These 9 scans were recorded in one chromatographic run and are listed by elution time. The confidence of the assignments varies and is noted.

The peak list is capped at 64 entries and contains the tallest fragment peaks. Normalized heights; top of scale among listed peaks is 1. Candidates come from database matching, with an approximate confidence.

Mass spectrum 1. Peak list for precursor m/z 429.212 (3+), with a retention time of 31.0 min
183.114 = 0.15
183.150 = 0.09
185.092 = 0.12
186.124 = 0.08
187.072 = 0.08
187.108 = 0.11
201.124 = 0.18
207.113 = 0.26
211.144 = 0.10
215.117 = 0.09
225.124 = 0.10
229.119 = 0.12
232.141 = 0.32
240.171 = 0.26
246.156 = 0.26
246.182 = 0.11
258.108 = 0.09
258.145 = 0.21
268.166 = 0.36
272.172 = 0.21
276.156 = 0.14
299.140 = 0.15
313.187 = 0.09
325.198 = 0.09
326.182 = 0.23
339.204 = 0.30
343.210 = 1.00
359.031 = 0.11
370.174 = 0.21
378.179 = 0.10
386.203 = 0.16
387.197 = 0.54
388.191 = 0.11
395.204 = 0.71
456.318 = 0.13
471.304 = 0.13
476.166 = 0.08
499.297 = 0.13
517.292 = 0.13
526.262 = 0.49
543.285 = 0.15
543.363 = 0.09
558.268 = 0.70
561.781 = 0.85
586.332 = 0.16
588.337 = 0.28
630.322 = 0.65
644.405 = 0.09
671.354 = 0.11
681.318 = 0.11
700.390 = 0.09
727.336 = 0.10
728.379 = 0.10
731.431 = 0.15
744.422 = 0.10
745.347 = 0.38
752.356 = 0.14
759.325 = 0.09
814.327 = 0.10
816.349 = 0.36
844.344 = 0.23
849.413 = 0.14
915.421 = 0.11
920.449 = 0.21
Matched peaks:
y2	246.156
y3	343.210
y5	499.297
y6	586.332
y10^2+	526.262
y11^2+	561.781
b8	844.344
y3-H2O	325.198
y3-NH3	326.182
a2	207.113
a8	816.349
internal-VPA	268.166
internal-ASNL	386.203
Assignment: YASNLESGVPAR with a sodium ion in place of a proton (+21.982 Da) (unlocalised)
Certainty: 90%
Not ruled out: none in contention
Observed mass: 1284.614 Da

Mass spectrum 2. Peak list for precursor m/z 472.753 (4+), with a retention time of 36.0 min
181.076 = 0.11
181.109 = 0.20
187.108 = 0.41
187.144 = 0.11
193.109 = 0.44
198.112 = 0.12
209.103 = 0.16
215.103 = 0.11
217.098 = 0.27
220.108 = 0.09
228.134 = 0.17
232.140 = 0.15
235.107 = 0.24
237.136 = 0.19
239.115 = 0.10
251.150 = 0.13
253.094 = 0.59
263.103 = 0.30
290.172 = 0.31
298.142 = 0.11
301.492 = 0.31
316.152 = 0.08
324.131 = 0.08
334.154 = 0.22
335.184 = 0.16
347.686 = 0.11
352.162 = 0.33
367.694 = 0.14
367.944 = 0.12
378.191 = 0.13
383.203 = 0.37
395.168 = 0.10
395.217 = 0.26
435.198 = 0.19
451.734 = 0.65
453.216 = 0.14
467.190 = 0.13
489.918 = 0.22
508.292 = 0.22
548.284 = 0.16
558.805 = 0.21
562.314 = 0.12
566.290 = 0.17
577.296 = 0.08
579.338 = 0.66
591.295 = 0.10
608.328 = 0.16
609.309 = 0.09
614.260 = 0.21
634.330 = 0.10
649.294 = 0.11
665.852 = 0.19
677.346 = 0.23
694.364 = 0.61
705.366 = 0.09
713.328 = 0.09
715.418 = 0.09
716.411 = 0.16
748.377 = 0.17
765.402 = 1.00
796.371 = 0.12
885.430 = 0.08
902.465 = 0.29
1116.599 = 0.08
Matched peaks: none
Assignment: no confident match
Observed mass: 1886.983 Da

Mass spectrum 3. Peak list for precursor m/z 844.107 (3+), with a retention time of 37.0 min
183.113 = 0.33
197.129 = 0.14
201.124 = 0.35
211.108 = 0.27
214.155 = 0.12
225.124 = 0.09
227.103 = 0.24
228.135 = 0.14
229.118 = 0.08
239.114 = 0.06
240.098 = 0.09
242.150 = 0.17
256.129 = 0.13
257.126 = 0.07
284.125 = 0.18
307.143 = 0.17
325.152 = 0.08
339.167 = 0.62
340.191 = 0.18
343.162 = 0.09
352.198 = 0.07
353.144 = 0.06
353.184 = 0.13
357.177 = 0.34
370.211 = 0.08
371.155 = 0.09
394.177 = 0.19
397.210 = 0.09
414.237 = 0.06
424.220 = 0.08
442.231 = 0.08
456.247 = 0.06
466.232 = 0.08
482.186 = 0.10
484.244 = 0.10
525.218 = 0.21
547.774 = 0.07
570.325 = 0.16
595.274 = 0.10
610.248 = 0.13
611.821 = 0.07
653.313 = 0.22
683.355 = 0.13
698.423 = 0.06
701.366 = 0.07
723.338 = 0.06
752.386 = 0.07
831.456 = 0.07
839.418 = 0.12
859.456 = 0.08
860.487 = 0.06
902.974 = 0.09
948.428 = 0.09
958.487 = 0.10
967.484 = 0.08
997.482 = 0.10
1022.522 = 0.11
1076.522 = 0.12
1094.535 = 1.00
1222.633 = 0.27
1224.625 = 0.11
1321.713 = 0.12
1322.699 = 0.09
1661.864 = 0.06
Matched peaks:
y2	307.143
y3	394.177
y9	997.482
y10	1094.535
y10^2+	547.774
y11	1222.633
y11^2+	611.821
y12	1321.713
y16^2+	859.456
y17^2+	902.974
b2	229.118
b3	357.177
b9	967.484
b16	1661.864
b16^2+	831.456
y10-H2O	1076.522
y18-NH3^2+	958.487
y19-NH3^2+	1022.522
b2-H2O	211.108
b3-H2O	339.167
a2	201.124
internal-QL-CO	214.155
internal-PE	227.103
internal-VQ	228.135
internal-QL	242.150
internal-QQ	257.126
internal-GPE	284.125
internal-QLQ	370.211
internal-SGPE	371.155
internal-GPEL	397.210
Assignment: EVQLQQSGPELVKPGASVK(me)M(ox)SC(cam)K
Certainty: 45%
Not ruled out: EVQLQQSGPELVKP(ox)GASVK(me)MSC(cam)K, probability 40%
The site of the modification is ambiguous.
Observed mass: 2529.299 Da

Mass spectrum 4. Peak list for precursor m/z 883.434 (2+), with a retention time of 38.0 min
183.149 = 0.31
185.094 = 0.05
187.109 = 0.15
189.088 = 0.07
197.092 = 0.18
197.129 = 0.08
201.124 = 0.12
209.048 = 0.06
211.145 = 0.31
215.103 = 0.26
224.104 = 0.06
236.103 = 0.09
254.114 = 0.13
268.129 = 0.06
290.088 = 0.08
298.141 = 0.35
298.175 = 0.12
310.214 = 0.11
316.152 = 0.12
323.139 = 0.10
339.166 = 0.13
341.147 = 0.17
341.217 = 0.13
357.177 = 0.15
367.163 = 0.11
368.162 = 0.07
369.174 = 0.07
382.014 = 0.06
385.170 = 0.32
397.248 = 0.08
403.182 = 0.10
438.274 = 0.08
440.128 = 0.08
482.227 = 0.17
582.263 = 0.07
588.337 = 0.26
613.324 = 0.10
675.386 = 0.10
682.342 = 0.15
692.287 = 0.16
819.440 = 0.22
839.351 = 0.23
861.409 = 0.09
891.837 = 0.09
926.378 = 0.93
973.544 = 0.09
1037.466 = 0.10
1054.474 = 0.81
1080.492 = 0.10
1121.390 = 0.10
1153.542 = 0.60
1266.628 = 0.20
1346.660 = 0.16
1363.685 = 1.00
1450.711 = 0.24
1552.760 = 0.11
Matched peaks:
y6	839.351
y7	926.378
y8	1054.474
y9	1153.542
y10	1266.628
y11	1363.685
y11^2+	682.342
y12	1450.711
b2	215.103
b3	316.152
b4	403.182
b6	613.324
y11-NH3	1346.660
b2-H2O	197.092
b3-H2O	298.141
b4-H2O	385.170
b5-H2O	482.227
a2	187.109
internal-PI-CO	183.149
internal-SP	185.094
internal-ST	189.088
internal-PI	211.145
internal-SPI	298.175
internal-PIV	310.214
internal-SPIV	397.248
Assignment: (+26)-TSTSPIVKSFNRNEC(cam)
Certainty: 90%
Not ruled out: none in contention
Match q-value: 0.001
Observed mass: 1764.853 Da
Stretches of unproven order: T1-S2, F10-C15

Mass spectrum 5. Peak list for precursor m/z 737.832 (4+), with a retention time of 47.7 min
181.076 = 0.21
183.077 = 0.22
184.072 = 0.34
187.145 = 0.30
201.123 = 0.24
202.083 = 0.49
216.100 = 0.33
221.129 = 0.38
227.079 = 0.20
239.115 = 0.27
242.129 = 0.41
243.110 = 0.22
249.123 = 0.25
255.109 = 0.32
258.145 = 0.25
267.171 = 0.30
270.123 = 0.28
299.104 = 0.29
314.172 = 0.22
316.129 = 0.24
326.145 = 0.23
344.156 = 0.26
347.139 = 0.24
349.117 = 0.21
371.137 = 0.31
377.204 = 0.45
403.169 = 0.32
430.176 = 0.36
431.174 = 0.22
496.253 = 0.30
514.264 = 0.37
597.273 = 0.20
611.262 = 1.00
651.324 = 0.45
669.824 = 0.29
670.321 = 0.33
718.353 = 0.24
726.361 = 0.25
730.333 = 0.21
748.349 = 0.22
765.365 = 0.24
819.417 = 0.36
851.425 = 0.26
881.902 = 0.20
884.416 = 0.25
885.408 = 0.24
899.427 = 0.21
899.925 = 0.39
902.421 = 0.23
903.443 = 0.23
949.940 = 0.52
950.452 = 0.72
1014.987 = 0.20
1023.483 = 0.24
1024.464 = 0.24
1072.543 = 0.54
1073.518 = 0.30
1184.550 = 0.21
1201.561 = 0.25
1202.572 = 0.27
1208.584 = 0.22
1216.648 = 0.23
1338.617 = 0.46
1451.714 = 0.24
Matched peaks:
y3	377.204
y4	514.264
y5	651.324
y6	765.365
y7	902.421
y9	1072.543
y10	1201.561
y11	1338.617
y11^2+	669.824
y12	1451.714
y12^2+	726.361
y14^2+	819.417
y15^2+	899.427
y16^2+	949.940
y17^2+	1023.483
b3	431.174
y2-H2O	258.145
y4-H2O	496.253
y4-NH3^2+	249.123
y6-NH3	748.349
y7-H2O	884.416
y7-NH3	885.408
y10-NH3	1184.550
y17-NH3^2+	1014.987
b2-H2O	227.079
a3	403.169
internal-AGN	243.110
internal-AGNT	344.156
internal-C(cam)SV	347.139
internal-TC(cam)S	349.117
y11^2+ isotope	670.321
y15^2+ isotope	899.925
y10 isotope	1202.572
Assignment: (carb)-SNWEAGNTFTC(cam)SVLHEGLHNHHTEK
Certainty: 35%
Not ruled out: none in contention
Observed mass: 2947.299 Da

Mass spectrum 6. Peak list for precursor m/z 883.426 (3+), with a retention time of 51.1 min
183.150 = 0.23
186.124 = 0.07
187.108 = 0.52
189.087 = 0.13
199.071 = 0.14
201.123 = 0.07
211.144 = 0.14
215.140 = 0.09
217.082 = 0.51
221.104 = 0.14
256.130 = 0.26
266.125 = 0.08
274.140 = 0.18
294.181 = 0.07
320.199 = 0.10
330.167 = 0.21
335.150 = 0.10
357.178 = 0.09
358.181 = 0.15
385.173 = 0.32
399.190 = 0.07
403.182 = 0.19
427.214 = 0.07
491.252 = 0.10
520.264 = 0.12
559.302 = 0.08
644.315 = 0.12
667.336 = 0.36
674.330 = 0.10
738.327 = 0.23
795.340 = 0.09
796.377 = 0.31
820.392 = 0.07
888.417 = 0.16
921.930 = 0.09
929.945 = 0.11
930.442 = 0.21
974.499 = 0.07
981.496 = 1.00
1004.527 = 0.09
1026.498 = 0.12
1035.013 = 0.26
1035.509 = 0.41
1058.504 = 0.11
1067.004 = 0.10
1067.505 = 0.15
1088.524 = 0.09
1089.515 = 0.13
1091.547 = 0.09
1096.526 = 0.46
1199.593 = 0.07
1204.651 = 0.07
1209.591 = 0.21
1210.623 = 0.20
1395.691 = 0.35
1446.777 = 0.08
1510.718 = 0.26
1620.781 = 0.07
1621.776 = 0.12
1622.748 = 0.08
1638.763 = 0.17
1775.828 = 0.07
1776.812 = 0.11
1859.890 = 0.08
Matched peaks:
y2	335.150
y5^2+	399.190
y8	1096.526
y9	1209.591
y10	1395.691
y11	1510.718
y12	1638.763
y13	1775.828
y13^2+	888.417
y16^2+	1067.004
b2	187.108
b3	274.140
b4	403.182
y12-H2O	1620.781
y16-NH3^2+	1058.504
b3-H2O	256.130
b4-H2O	385.173
internal-SEL	330.167
internal-PIM(ox)	358.181
internal-PIM(ox)HQD	738.327
y16^2+ isotope	1067.505
y12-H2O isotope	1621.776
Assignment: SVSELPIM(ox)HQDWLNGKEFK(cm)C(cam)R
Certainty: 40%
Not ruled out: SVSELPIM(ox)HQDWLNGK(cm)EFKC(cam)R, probability 30%
The site of the modification is ambiguous.
Observed mass: 2647.256 Da

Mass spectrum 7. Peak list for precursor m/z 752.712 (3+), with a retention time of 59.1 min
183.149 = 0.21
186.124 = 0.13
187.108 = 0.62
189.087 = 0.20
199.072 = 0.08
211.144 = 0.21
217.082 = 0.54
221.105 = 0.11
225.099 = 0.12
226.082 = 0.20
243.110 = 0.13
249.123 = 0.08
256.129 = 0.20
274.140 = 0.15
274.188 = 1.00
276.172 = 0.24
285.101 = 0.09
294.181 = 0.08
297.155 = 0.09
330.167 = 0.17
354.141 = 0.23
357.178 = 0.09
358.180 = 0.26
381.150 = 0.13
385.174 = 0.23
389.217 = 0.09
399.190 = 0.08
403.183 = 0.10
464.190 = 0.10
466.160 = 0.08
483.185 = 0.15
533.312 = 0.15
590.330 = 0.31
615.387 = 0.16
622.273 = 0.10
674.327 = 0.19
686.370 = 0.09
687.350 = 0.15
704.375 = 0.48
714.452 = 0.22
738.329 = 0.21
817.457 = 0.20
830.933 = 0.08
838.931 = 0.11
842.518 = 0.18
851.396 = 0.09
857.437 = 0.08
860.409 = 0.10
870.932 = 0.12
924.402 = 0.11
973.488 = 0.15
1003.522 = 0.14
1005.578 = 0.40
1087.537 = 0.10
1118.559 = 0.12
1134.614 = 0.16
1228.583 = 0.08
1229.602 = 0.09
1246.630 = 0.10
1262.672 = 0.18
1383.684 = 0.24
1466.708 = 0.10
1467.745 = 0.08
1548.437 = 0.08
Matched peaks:
y2	294.181
y4	533.312
y5	590.330
y6	704.375
y7	817.457
y9	1118.559
y10	1246.630
y11	1383.684
y14^2+	870.932
b2	187.108
b3	274.140
b4	403.183
y2-H2O	276.172
y6-NH3	687.350
y10-NH3	1229.602
y14-CH4SO^2+	838.931
b3-H2O	256.129
b4-H2O	385.174
internal-GKE(-h2o)	297.155
internal-SEL	330.167
internal-PIM(ox)	358.180
internal-HQD	381.150
internal-PIM(ox)HQD	738.329
Assignment: SVSELPIM(ox)HQDWLNGKE(-h2o)FK
Certainty: 75%
Not ruled out: none in contention
Observed mass: 2255.114 Da

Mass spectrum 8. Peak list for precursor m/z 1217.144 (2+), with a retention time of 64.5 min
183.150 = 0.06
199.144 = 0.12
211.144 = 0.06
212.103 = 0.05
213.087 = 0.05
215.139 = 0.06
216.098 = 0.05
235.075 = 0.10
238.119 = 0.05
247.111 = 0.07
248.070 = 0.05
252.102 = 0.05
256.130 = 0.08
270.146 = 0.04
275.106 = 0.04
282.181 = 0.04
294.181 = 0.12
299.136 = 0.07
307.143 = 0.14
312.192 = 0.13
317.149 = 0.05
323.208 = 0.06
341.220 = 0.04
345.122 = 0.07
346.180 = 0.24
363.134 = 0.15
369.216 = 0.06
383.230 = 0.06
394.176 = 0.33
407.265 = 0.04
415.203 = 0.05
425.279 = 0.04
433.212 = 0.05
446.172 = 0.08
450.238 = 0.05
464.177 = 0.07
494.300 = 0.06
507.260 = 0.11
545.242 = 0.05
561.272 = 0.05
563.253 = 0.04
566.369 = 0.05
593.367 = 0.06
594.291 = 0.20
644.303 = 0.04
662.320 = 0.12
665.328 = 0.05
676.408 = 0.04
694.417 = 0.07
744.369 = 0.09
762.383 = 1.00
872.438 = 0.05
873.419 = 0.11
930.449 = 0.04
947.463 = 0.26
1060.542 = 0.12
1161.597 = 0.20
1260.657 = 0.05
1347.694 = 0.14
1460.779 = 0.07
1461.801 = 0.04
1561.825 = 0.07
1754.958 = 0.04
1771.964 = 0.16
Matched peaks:
y2	307.143
y3	394.176
y4	507.260
y5	594.291
y6	665.328
y7	762.383
y9	947.463
y10	1060.542
y11	1161.597
y12	1260.657
y13	1347.694
y14	1460.779
y15	1561.825
y17	1771.964
y7-H2O	744.369
y8-H2O	872.438
y8-NH3	873.419
internal-PL-CO	183.150
internal-PL	211.144
internal-LT	215.139
internal-PAS-H2O	238.119
internal-SC(cam)	248.070
internal-PAS	256.130
internal-PLT-H2O	294.181
internal-PLT	312.192
internal-PASI	369.216
internal-PLTL	425.279
Assignment: IVMTQ(deam)SPLTLSVTIGQPASISC(cam)K picked at isotope +1
Certainty: 80%
Not ruled out: IVMTQSPLTLSVTIGQPASISC(cam)K picked at isotope +2, probability 5%
Deamidation and a 13C precursor both add about 1 Da.
Observed mass: 2432.273 Da (M+1 peak)

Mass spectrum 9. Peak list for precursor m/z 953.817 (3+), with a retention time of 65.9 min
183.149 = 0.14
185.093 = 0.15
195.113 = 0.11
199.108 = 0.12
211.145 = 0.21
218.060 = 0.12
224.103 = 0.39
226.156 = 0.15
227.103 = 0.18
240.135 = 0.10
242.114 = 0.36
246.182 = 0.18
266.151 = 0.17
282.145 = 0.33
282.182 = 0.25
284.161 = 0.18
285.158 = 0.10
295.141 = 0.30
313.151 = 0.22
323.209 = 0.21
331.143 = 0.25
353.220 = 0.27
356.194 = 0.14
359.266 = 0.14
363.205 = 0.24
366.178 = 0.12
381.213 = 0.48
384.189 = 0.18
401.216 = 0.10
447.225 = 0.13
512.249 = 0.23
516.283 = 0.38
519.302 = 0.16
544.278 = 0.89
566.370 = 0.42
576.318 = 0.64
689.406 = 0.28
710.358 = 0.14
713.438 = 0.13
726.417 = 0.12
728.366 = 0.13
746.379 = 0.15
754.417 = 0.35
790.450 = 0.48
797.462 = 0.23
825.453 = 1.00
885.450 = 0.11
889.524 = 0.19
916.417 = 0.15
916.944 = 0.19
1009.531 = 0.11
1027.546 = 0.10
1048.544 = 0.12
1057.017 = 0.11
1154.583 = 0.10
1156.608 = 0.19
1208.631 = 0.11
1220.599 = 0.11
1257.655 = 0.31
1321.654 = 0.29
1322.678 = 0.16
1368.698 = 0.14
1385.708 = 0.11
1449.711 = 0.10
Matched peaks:
y2	246.182
y3	359.266
y4	519.302
y5	576.318
y6	689.406
y7	790.450
y8	889.524
y11	1220.599
y12	1321.654
y13	1449.711
y18^2+	916.944
b7	746.379
b10	1027.546
y11-CH4SO	1156.608
y12-CH4SO	1257.655
y13-CH4SO	1385.708
y21-H2O^2+	1048.544
b2-H2O	185.093
b3-H2O	282.145
b7-H2O	728.366
b10-H2O	1009.531
internal-PGS-H2O	224.103
internal-PGS	242.114
internal-PSV-H2O	266.151
internal-PLA	282.182
internal-PSV	284.161
internal-APGS	313.151
internal-LGC(cam)	331.143
internal-PPSV	381.213
internal-PGSAA	384.189
internal-PSVY	447.225
internal-PGSAAQ	512.249
internal-PPSVY	544.278
Assignment: TTPPSVYPLAPGSAAQTN(-nh3)SM(ox)VTLGC(cam)LVK
Certainty: 35%
Not ruled out: none in contention
Observed mass: 2858.429 Da

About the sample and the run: Proteolysis: trypsin. Instrument: Q Exactive, HCD.